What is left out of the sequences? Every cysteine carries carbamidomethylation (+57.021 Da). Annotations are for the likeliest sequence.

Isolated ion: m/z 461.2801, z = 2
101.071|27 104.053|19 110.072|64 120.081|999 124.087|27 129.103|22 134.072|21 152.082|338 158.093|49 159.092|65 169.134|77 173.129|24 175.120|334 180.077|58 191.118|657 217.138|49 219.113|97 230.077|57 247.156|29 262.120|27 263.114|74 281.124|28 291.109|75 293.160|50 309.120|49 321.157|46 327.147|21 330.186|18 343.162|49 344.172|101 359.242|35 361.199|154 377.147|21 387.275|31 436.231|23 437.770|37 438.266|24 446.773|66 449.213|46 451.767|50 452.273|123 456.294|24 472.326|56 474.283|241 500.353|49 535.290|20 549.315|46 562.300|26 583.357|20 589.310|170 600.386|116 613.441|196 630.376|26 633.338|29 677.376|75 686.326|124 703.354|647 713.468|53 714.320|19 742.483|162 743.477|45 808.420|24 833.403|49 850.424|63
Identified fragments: 152.08 = a(1)+, 175.12 = y(1)+, 613.44 = y(5)+, 742.48 = y(6)+, 452.27 = precursor-H2O++, 291.11 = b(2)-H2O+, 110.07 = imm H, 180.08 = b(1)+, 158.09 = y(1)-NH3+, 309.12 = b(2)+, 500.35 = y(4)+, 387.28 = y(3)+, 281.12 = a(2)+, 535.29 = b(4)+
ID: (ac)-HELLLVR
Certainty: highly likely, 90%
Precursor mass error: +1.4 ppm; Explained intensity: 24%; Cleavages seen: 5 of 6; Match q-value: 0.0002; Residues the ladder does not order: L5-V6

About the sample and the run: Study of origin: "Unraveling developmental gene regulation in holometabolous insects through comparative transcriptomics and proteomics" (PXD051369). Taxon: Bombyx mori. Cleaved with trypsin. Acquisition details: instrument Orbitrap Exploris 480, fragmentation HCD.